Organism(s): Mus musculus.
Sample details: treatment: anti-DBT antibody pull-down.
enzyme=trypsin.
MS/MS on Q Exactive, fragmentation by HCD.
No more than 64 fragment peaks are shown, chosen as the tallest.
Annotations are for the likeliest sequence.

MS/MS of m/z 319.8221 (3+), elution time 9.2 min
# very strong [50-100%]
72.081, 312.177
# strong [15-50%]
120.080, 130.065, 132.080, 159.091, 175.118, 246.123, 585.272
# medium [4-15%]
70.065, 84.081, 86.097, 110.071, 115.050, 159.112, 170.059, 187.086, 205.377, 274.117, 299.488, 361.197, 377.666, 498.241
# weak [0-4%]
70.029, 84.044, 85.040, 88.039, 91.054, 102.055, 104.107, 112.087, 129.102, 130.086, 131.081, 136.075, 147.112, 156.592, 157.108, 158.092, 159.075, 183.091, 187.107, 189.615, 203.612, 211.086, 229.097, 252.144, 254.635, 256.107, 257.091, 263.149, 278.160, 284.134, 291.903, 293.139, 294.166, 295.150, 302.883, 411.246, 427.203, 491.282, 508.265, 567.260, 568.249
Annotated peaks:
175.118	y1 +R
312.177	y2 +H
156.592	y2++
427.203	y3 +D
498.241	y4 +A
585.272	y5 +S
293.139	y5++
187.107	b2 +VS
157.108	y1-H2O
158.092	y1-NH3
294.166	y2-H2O
295.150	y2-NH3
567.260	y5-H2O
568.249	y5-NH3
284.134	y5-H2O++
377.666	y6-NH3++
159.112	a2
131.081	int. SA-CO
159.075	int. SA
246.123	int. SW-CO
256.107	int. SW-H2O
274.117	int. SW
72.081	imm(V)
88.039	imm(D)
110.071	imm(H)
112.087	imm(R-NH3)
159.091	imm(W)
Proposed peptides:
#1 VSWSADHR	very high
Modifications: none
Molecular formula: C41H60N14O13
Precursor error: -2.0 ppm
Share of listed intensity explained: 63%
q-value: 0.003
Species: Mus musculus
Specificity: one end was not made by the enzyme